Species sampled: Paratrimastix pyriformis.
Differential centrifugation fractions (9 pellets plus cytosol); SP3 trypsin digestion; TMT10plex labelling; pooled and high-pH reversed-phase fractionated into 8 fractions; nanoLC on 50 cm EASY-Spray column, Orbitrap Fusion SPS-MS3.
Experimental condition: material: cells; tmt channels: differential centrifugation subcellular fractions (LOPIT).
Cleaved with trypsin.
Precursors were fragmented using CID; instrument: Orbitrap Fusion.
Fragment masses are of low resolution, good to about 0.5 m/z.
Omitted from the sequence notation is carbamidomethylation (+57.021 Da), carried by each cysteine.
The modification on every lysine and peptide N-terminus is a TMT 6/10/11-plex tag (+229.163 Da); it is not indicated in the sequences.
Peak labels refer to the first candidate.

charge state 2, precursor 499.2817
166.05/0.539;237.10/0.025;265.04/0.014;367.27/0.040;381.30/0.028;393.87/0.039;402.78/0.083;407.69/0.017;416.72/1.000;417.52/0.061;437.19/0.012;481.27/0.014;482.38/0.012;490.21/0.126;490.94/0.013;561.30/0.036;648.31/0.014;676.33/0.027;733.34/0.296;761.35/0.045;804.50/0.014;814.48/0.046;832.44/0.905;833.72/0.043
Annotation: y1 (166.05) | y2 (265.04) | b3 (561.30) | b4 (676.33) | b5 (733.34) | b6-H2O (814.48) | b6 (832.44)
Best match: FIADGVF (confident, 99%)
Elemental formula: C46[13C]4H73N8[15N]O12 | Error: +0.5 ppm | Explained intensity: 54% | Species: Paratrimastix pyriformis | Measured neutral mass: 996.549 Da | Order not fixed by the main ion series: F1-A3